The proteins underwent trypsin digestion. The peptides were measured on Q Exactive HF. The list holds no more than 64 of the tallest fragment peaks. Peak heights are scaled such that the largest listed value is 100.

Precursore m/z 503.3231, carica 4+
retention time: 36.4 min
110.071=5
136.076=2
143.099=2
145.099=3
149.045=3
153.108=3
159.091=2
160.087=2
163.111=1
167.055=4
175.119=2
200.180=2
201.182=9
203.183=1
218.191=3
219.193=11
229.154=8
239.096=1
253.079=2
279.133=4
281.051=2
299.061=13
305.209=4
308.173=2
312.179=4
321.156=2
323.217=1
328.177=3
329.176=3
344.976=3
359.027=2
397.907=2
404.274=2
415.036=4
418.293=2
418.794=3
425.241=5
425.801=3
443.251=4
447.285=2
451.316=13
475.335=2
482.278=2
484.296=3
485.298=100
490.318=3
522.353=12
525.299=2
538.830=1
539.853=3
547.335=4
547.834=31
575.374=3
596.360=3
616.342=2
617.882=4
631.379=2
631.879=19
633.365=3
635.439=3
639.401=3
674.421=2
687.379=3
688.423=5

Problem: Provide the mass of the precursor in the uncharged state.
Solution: Computed: 2009.263 Da. Method: (m/z − 1.00728) × 4.

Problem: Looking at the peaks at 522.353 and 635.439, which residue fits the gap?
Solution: gap=113.086; residue=leucine or isoleucine (L/I); residue mass=113.084

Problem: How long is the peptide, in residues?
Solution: Peptide length = 10 residues.

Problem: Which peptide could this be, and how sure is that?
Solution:
#1 (+304.21)-LK(+304.21)EDPALLAK(+304.21) | 99%

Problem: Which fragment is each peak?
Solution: 305.209 [intact tag], 418.293 [b1], 425.801 [b2 2+], 451.316 [y1], 490.318 [b3 2+], 522.353 [y2], 538.830 [b4-H2O 2+], 547.834 [b4 2+], 596.360 [b5 2+], 631.879 [b6 2+], 635.439 [y3], 688.423 [b7 2+]

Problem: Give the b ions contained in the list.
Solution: b1, b2, b3, b4, b5, b6 and b7.

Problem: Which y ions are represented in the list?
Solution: y1, y2 and y3.